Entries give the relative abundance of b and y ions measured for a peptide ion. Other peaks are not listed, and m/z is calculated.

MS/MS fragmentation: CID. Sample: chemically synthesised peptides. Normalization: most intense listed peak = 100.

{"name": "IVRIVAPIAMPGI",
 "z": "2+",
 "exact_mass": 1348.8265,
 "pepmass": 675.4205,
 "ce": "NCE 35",
 "ions": {"1064.66": [100, "b(10)"],"286.18": [58, "y(3)"],"609.87": [42, "b(12)^2"],"652.45": [22, "b(6)"],"581.41": [19, "b(5)"],"933.62": [18, "b(9)"],"417.22": [15, "y(4)"],"698.39": [14, "y(7)"],"601.34": [12, "y(6)"],"769.43": [9, "y(8)"],"862.59": [9, "b(8)"],"618.88": [7, "y(12)^2"],"532.84": [5, "b(10)^2"],"1218.74": [5, "b(12)"],"467.32": [3, "b(9)^2"],"488.25": [3, "y(5)"],"569.34": [2, "y(11)^2"],"1137.68": [2, "y(11)"],"369.26": [1, "b(3)"]}}

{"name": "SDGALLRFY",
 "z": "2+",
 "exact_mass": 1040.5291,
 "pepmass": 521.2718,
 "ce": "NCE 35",
 "ions": {"598.33": [100, "y(4)"],"485.25": [66, "y(3)"],"711.42": [66, "y(5)"],"860.46": [53, "b(8)"],"182.08": [52, "y(1)"],"713.39": [51, "b(7)"],"329.15": [48, "y(2)"],"444.21": [45, "b(5)"],"430.73": [34, "b(8)^2"],"331.12": [25, "b(4)"],"557.29": [25, "b(6)"],"839.48": [24, "y(7)"],"260.09": [17, "b(3)"],"203.07": [10, "b(2)"],"420.24": [9, "y(7)^2"],"391.73": [6, "y(6)^2"],"477.76": [6, "y(8)^2"],"782.46": [6, "y(6)"],"356.21": [4, "y(5)^2"],"357.20": [4, "b(7)^2"]}}

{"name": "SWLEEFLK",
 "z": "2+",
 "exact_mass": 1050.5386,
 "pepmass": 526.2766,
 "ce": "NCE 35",
 "ions": {"778.43": [100, "y(6)"],"274.12": [46, "b(2)"],"665.35": [27, "y(5)"],"387.20": [8, "b(3)"],"905.44": [5, "b(7)"],"516.25": [4, "b(4)"],"536.31": [4, "y(4)"],"482.76": [3, "y(7)^2"],"407.27": [2, "y(3)"],"260.20": [1, "y(2)"],"389.72": [1, "y(6)^2"],"792.36": [1, "b(6)"]}}

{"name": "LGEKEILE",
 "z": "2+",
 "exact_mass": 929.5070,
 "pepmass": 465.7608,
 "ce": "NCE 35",
 "ions": {"261.14": [100, "y(2)"],"783.46": [77, "b(7)"],"670.38": [30, "b(6)"],"148.06": [25, "y(1)"],"392.23": [11, "b(7)^2"],"760.41": [9, "y(6)"],"817.43": [9, "y(7)"],"300.16": [6, "b(3)"],"380.71": [6, "y(6)^2"],"171.11": [4, "b(2)"],"631.37": [4, "y(5)"],"557.29": [3, "b(5)"],"214.63": [2, "b(4)^2"],"335.69": [2, "b(6)^2"],"374.23": [2, "y(3)"],"409.22": [2, "y(7)^2"],"428.25": [1, "b(4)"]}}

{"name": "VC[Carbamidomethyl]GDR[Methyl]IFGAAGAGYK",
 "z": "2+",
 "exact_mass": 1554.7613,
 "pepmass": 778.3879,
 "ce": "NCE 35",
 "ions": {"562.81": [100, "y(11)^2"],"1189.58": [64, "b(12)"],"1409.66": [54, "b(14)"],"1061.52": [49, "b(10)"],"1246.60": [44, "b(13)"],"648.84": [43, "y(13)^2"],"495.26": [35, "y(5)"],"566.29": [31, "y(6)"],"990.48": [30, "b(9)"],"367.20": [29, "y(3)"],"954.50": [27, "y(10)"],"694.35": [26, "y(8)"],"1118.54": [25, "b(11)"],"841.42": [24, "y(9)"],"862.42": [20, "b(7)"],"728.85": [17, "y(14)^2"],"715.36": [16, "b(6)"],"705.34": [14, "b(14)^2"],"495.74": [12, "b(9)^2"],"623.80": [12, "b(13)^2"],"438.23": [11, "y(4)"],"637.33": [11, "y(7)"],"919.45": [11, "b(8)"],"347.68": [10, "y(8)^2"],"1296.67": [10, "y(13)"],"310.18": [9, "y(2)"],"602.27": [9, "b(5)"],"1124.62": [9, "y(11)"],"559.77": [8, "b(11)^2"],"432.15": [7, "b(4)"],"595.29": [7, "b(12)^2"],"620.33": [6, "y(12)^2"],"460.23": [5, "b(8)^2"],"421.21": [3, "y(9)^2"],"260.11": [2, "b(2)"],"317.13": [2, "b(3)"],"431.72": [2, "b(7)^2"],"477.76": [2, "y(10)^2"],"531.26": [2, "b(10)^2"],"1239.65": [2, "y(12)"]}}

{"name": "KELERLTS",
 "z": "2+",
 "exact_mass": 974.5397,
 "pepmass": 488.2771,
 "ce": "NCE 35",
 "ions": {"847.45": [100, "y(7)"],"718.41": [88, "y(6)"],"435.76": [47, "b(7)^2"],"605.33": [20, "y(5)"],"476.28": [11, "y(4)"],"371.23": [7, "b(3)"],"258.14": [5, "b(2)"],"385.23": [5, "b(6)^2"],"656.37": [4, "b(5)"],"769.46": [4, "b(6)"],"207.10": [3, "y(2)"],"320.18": [3, "y(3)"],"328.69": [3, "b(5)^2"],"500.27": [2, "b(4)"],"424.23": [1, "y(7)^2"],"870.50": [1, "b(7)"]}}

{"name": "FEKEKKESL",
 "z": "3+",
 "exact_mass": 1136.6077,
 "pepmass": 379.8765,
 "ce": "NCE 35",
 "ions": {"495.78": [100, "y(8)^2"],"431.26": [74, "y(7)^2"],"503.76": [56, "b(8)^2"],"302.69": [28, "y(5)^2"],"460.25": [19, "b(7)^2"],"277.12": [17, "b(2)"],"476.27": [15, "y(4)"],"331.68": [11, "b(5)^2"],"534.26": [11, "b(4)"],"132.10": [9, "y(1)"],"405.21": [7, "b(3)"],"219.13": [6, "y(2)"],"367.21": [6, "y(6)^2"],"395.73": [6, "b(6)^2"],"604.37": [6, "y(5)"],"267.63": [2, "b(4)^2"],"662.35": [2, "b(5)"]}}

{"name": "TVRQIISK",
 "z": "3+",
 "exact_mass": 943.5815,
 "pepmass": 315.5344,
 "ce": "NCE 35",
 "ions": {"372.74": [100, "y(6)^2"],"422.27": [37, "y(7)^2"],"347.23": [25, "y(3)"],"201.12": [11, "b(2)"],"234.14": [11, "y(2)"],"299.69": [8, "b(5)^2"],"147.11": [4, "y(1)"],"243.15": [4, "b(4)^2"],"356.23": [4, "b(6)^2"],"460.31": [4, "y(4)"],"485.28": [4, "b(4)"],"174.12": [3, "y(3)^2"],"230.66": [3, "y(4)^2"],"598.37": [3, "b(5)"],"294.69": [2, "y(5)^2"],"399.75": [1, "b(7)^2"]}}

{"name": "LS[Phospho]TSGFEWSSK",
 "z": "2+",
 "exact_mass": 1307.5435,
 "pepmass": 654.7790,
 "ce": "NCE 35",
 "ions": {"636.30": [100, "y(5)"],"507.26": [44, "y(4)"],"526.19": [39, "b(5)"],"598.24": [39, "y(10)^2"],"840.39": [32, "y(7)"],"321.18": [28, "y(3)"],"1028.47": [23, "y(9)"],"783.37": [20, "y(6)"],"927.42": [19, "y(8)"],"234.14": [8, "y(2)"],"281.09": [7, "b(2)"],"514.74": [7, "y(9)^2"],"464.21": [6, "y(8)^2"],"469.17": [5, "b(4)"],"802.30": [5, "b(7)"],"1162.45": [4, "b(10)"],"1195.47": [4, "y(10)"],"382.14": [3, "b(3)"],"420.70": [3, "y(7)^2"],"673.26": [3, "b(6)"],"392.19": [2, "y(6)^2"],"988.38": [2, "b(8)"],"1075.41": [2, "b(9)"]}}